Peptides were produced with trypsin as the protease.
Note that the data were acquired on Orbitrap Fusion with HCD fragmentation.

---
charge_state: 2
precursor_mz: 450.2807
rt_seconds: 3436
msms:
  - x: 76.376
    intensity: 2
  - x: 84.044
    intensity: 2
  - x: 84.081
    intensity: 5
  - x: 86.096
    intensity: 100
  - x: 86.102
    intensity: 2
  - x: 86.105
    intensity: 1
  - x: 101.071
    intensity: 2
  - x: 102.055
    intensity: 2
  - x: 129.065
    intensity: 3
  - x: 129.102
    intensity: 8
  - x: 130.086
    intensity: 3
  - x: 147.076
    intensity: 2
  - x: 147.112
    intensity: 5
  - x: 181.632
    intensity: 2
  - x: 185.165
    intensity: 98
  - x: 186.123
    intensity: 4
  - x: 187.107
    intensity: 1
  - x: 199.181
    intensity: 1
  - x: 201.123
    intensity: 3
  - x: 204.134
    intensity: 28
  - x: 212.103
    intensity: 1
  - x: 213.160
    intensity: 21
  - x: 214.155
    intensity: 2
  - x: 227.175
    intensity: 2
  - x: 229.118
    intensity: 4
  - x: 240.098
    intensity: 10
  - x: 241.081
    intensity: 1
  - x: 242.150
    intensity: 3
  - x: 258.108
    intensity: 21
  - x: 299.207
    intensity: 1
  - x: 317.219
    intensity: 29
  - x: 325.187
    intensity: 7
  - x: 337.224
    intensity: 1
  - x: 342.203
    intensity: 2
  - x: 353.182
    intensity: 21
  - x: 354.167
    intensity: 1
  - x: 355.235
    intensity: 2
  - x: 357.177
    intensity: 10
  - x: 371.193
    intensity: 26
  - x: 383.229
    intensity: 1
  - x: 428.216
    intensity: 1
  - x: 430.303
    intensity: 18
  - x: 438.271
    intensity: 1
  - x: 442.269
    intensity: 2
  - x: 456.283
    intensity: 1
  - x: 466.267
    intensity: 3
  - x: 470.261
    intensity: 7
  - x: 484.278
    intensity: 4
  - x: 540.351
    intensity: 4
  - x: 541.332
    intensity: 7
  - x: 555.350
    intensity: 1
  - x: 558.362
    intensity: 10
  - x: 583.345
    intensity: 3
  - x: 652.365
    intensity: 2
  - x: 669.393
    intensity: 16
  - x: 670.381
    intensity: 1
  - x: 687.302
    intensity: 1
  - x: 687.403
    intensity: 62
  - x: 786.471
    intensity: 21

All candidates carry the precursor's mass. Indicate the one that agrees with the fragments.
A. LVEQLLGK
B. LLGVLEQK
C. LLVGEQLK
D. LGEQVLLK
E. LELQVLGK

LVEQLLGK, candidate A. How many b and y ions match? 11 for A, 3 for B, 3 for C, 3 for D and 6 for E.

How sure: high
Identified fragments: y1 147.112, y2 204.134, y3 317.219, y4 430.303, y5 558.362, y6 687.403, y7 786.471, b2 213.160, b3 342.203, b4 470.261, b5 583.345, y1-H2O 129.102, y1-NH3 130.086, y2-H2O 186.123, y2-NH3 187.107, y3-H2O 299.207, y5-NH3 541.332, y6-H2O 669.393, y6-NH3 670.381, a2 185.165, a4 442.269, a5 555.350, internal LL-CO 199.181, internal VE-CO 201.123, internal QL-CO 214.155, internal LL 227.175, internal VE 229.118, internal EQ-H2O 240.098, internal QL 242.150, internal EQ 258.108, internal EQL-H2O 353.182, internal QLL 355.235, internal VEQ 357.177, internal EQL 371.193, internal EQLL 484.278, immonium E-H2O 84.044, immonium K-NH3 84.081, immonium L/I 86.096, immonium Q 101.071, immonium E 102.055